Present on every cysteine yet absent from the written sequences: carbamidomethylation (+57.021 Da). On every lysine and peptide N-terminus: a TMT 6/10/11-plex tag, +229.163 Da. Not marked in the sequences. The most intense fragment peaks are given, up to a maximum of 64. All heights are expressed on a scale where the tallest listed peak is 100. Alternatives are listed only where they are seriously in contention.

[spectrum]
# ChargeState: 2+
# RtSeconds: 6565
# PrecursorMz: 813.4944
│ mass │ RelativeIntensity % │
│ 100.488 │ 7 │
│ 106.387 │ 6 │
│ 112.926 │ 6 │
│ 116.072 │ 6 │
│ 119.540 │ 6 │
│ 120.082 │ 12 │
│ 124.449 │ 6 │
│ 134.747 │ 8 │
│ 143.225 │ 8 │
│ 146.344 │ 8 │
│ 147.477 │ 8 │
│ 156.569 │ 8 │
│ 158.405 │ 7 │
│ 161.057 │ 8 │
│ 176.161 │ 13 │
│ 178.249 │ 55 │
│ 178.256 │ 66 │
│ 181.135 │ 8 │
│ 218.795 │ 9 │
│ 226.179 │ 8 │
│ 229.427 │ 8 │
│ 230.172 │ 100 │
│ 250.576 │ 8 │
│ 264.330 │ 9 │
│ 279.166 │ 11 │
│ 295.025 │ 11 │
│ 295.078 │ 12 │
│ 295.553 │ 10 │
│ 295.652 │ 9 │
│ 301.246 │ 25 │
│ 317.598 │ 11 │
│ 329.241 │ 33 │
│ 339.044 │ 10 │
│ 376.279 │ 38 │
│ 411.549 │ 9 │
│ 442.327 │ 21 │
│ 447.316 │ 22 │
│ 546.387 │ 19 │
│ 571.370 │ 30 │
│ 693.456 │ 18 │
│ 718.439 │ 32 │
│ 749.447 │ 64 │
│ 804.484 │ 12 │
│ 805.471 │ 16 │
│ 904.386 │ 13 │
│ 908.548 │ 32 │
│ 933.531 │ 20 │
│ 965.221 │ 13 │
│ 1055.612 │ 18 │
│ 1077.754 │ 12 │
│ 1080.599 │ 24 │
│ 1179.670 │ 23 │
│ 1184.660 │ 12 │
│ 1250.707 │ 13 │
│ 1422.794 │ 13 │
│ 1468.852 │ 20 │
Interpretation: VLEFSQFVAK (prob. 0.99)
Mods: only the fixed ones
Formula: C72[13C]8H126N14[15N]2O19
Monoisotopic mass: 1624.9594 Da
Share of listed intensity explained: 51%
Backbone bonds with an ion: 9 of 9
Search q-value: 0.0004
Source protein: Glycolate oxidase iron-sulfur subunit (Dhaf_0706, B8FVY4)
Protein positions: 279-288
Observed mass: 1624.974 Da
Explained peaks: F immonium 120.082; cleaved tag 230.172; a1 301.246; b1 329.241; y1 376.279; b2 442.327; y2 447.316; y3 546.387; b3 571.370; y4 693.456; b4 718.439; precursor-H2O²⁺ 804.484; b5 805.471; y6 908.548; b6 933.531; y7 1055.612; b7 1080.599; b8 1179.670; y8 1184.660; b9 1250.707

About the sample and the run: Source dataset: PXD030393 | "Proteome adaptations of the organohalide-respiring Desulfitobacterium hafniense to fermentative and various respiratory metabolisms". Biological source: Desulfitobacterium hafniense DCB-2. Recorded for this sample: strain: DCB-2; material: cells; extract: OFF-Gel peptide fraction; fraction: 06. Proteins were cut into peptides with trypsin. Measured on Orbitrap Fusion Lumos (HCD).